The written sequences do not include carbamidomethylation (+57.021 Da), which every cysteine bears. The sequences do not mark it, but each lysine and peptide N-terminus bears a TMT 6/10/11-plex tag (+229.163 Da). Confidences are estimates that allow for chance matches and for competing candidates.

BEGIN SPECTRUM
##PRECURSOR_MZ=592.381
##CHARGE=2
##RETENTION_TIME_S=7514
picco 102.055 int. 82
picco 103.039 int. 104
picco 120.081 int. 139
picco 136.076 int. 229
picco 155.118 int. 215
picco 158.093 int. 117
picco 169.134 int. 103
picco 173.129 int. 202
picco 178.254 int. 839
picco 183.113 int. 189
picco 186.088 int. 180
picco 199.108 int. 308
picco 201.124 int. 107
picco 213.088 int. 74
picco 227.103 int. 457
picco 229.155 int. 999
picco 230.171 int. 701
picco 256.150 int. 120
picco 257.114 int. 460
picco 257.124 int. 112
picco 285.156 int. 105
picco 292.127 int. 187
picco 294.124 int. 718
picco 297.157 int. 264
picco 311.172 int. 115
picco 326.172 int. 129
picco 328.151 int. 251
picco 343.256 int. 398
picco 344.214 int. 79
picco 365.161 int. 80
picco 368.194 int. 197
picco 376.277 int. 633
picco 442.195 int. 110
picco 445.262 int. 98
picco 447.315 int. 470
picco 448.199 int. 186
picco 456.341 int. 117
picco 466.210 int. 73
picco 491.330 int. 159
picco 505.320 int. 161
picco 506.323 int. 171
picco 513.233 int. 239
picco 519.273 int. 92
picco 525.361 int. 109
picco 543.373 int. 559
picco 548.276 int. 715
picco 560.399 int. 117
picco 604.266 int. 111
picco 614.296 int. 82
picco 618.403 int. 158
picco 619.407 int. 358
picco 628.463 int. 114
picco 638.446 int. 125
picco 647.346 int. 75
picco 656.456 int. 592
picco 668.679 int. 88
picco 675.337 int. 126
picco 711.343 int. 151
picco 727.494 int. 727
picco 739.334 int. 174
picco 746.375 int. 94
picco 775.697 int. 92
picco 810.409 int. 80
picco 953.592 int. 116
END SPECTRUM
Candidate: IISLAPEVI [95%]
Matched intensity: 23%
Protein match: Large ribosomal subunit protein uL14 (rplN, B8G1X6)
Location: 114-122
Precursor neutral mass: 1182.747 Da
Order not fixed by the main ion series: P6-E7, V8-I9
Assigned peaks: {"102.055": "imm E", "230.171": "tag ion", "343.256": "b1", "456.341": "b2", "525.361": "b3-H2O", "543.373": "b3", "628.463": "a4", "638.446": "b4-H2O", "656.456": "b4", "727.494": "b5", "953.592": "b7"}

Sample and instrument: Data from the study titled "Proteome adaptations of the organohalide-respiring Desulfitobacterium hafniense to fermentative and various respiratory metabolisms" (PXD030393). Organism: Desulfitobacterium hafniense DCB-2. Sample details: strain: DCB-2; material: cells; extract: OFF-Gel peptide fraction; fraction: 01. Digested with trypsin. Instrument: Orbitrap Fusion Lumos; fragmentation: HCD.